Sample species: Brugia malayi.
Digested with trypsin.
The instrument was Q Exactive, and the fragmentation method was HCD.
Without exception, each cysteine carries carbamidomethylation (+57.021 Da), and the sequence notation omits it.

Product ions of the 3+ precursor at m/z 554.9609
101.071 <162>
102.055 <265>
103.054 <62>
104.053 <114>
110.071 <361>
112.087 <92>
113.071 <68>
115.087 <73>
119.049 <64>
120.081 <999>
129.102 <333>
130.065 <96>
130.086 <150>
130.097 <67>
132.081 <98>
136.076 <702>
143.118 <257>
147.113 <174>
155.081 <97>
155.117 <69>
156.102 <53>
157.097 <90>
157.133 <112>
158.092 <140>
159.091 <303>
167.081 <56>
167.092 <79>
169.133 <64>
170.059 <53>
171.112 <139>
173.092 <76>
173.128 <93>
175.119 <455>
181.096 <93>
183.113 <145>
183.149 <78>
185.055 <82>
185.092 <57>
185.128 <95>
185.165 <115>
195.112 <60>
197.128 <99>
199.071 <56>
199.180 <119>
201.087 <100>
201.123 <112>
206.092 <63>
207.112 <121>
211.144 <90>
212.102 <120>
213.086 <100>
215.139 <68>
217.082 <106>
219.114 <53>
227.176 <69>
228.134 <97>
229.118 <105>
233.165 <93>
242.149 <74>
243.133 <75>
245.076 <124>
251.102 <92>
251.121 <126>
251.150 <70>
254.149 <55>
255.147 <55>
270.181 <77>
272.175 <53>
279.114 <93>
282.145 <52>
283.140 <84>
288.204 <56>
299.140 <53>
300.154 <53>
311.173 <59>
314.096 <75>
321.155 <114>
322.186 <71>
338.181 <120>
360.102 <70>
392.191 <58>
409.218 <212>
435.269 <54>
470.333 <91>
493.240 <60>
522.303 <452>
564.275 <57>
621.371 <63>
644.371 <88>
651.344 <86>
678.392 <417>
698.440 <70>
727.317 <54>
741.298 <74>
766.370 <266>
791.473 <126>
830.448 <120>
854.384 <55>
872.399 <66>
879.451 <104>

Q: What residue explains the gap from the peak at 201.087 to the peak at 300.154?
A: Gap: 99.067 | Match: valine (V) | Residue mass: 99.068

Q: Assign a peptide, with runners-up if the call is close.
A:
#1 EAVQTALALDESLFR (0.99)

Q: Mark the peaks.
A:
immonium Q	101.071
a1	102.055
immonium R-NH3	112.087
immonium F	120.081
y1-NH3	158.092
a2	173.092
y1	175.119
b2	201.087
b3-H2O	282.145
b3	300.154
y2	322.186
y3	435.269
y4	522.303
y5	651.344
y6	766.370
y7	879.451

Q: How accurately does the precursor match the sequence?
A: The error is -0.9 ppm, given a calculated m/z of 554.9614.

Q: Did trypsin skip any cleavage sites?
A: None present.